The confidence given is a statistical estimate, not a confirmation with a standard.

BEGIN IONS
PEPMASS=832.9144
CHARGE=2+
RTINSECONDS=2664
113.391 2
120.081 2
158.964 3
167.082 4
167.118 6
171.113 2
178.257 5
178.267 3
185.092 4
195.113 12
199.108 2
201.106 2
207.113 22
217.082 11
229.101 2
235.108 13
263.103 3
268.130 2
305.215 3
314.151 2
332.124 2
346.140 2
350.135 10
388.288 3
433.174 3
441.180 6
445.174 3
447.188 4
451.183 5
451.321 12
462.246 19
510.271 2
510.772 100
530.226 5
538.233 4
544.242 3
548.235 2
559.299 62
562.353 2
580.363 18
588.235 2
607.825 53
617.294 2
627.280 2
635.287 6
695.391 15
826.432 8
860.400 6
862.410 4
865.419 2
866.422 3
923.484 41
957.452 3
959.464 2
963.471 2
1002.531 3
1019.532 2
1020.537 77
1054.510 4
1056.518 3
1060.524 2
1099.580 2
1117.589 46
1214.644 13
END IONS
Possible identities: {"SFDTPPPPMDEK[+304.2071]": "99%"}
PTMs: a TMTpro tag on K12
Chemical formula: C68[13C]7H114N14[15N]2O24S
Calculated monoisotopic mass: 1663.8088 Da
Mass error: +3.3 ppm
Cleavages seen: 10 of 11
Source protein: Phosphoglycerate mutase 2 (Pgam2, O70250)
Protein positions: 118-129
Species: Mus musculus
Neutral mass: 1663.814 Da
Annotation:
immonium F	120.081
internal PP-CO	167.118
internal TP-CO	171.113
internal PP	195.113
internal TP	199.108
internal PM-CO	201.106
a2	207.113
internal DT	217.082
internal PM	229.101
b2	235.108
internal FD	263.103
tag ion	305.215
b3-H2O	332.124
b3	350.135
b4-H2O	433.174
internal PPMD	441.180
b4	451.183
y1	451.321
y6²⁺	510.772
b5-H2O	530.226
internal PPPMD	538.233
b5	548.235
y7²⁺	559.299
y2-H2O	562.353
y2	580.363
y8²⁺	607.825
b6-H2O	627.280
internal PPPPMD	635.287
y3	695.391
y4	826.432
y5	923.484
y6-H2O	1002.531
y6	1020.537
y7-H2O	1099.580
y7	1117.589
y8	1214.644

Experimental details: The sample was obtained from Mus musculus. The sample: material: heart. The digest was prepared with trypsin. Peptides were fragmented with HCD and the spectra were recorded on Orbitrap Fusion Lumos.